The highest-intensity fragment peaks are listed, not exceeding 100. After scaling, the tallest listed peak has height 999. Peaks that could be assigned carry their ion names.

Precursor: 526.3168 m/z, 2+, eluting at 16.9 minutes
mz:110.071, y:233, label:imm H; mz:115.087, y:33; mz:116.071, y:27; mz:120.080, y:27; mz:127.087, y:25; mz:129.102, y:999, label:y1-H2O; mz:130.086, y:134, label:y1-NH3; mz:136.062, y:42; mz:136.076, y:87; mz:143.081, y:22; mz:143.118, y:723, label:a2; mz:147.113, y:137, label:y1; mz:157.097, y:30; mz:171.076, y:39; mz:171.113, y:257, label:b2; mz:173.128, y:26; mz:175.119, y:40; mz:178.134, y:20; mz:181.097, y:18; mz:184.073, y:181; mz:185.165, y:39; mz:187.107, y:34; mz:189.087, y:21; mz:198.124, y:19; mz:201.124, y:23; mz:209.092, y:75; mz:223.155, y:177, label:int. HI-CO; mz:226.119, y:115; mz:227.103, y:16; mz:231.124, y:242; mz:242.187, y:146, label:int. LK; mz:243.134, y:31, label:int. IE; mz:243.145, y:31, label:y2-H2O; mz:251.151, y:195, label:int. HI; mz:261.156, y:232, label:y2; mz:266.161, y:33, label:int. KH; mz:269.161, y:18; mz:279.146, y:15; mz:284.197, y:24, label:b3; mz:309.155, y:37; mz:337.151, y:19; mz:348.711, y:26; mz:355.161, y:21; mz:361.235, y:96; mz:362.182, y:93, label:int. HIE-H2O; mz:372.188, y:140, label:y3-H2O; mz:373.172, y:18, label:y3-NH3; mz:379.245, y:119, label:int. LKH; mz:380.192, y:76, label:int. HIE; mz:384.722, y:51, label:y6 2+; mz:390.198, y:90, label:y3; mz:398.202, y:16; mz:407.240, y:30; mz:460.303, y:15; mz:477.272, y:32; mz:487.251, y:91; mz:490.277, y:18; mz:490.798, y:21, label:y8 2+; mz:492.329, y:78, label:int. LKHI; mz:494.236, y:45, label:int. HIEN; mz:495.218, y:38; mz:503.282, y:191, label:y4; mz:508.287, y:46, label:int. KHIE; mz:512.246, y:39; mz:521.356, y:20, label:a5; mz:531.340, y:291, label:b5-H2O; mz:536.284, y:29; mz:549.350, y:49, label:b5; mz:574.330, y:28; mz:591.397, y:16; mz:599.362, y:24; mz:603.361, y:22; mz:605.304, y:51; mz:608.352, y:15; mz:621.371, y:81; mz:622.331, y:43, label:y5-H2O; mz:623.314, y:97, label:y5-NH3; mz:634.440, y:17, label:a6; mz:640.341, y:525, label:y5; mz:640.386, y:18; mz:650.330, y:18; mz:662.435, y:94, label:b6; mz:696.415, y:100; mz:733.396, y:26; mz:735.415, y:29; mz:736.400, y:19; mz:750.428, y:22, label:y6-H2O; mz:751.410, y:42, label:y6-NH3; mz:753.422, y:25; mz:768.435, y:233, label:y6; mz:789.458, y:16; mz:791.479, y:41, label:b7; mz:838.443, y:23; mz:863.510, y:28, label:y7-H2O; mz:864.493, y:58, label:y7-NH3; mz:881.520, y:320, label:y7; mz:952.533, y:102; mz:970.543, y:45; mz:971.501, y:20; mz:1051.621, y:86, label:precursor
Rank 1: AVLKHIENK (0.99)
Mods: none
Elemental formula: C47H82N14O13
Precursor error: +0.4 ppm
Cleavages seen: 8 of 8
Protein match: Vacuolar protein sorting-associated protein 11 homolog (VPS11, Q9H270)
Residues: 740-748
Order not shown by the fragments: none

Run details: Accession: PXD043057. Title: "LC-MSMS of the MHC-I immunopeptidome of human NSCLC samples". Sample source (organism): Homo sapiens. Conditions of this sample: material: lung tumor tissue; clinical group: non-small cell lung carcinoma; extract: MHC class I immunoprecipitation (W6/32), eluted peptides. Peptides analyzed as is, no protease digest. Instrument for these spectra: orbitrap.